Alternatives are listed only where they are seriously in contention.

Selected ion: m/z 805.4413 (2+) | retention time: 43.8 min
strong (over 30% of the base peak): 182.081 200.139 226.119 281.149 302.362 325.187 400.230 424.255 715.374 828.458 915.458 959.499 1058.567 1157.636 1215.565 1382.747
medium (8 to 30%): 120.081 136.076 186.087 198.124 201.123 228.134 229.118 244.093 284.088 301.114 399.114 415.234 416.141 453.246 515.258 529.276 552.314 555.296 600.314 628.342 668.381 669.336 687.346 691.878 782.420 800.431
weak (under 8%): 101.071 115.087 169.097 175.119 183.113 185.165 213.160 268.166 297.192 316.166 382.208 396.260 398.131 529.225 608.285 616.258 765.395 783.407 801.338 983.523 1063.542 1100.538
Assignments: 175.119 y1, 400.230 y3, 515.258 y4, 628.342 y5, 715.374 y6, 828.458 y7, 959.499 y8, 1058.567 y9, 1157.636 y10, 1382.747 y12, 691.878 y12^2, 228.134 b2, 325.187 b3, 453.246 b4, 552.314 b5, 782.420 b7, 765.395 b7-17, 200.139 a2, 297.192 a3, 183.113 internal IS-18, 198.124 internal PQ-28, 201.123 internal IS, 226.119 internal PQ, 229.118 internal ID, 424.255 internal PQVV, 555.296 internal PQVVM, 668.381 internal PQVVMI, 101.071 imm. Q
Likeliest peptide: NLPQVVMISIDPQR - 99%
Share of listed intensity explained: 60%
Bonds covered: 11 of 13
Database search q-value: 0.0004

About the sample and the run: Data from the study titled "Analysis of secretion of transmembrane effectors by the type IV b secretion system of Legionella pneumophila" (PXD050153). Source species: Legionella pneumophila. Proteins were cut into peptides with trypsin. Peptides were fragmented with HCD and the spectra were recorded on Q Exactive.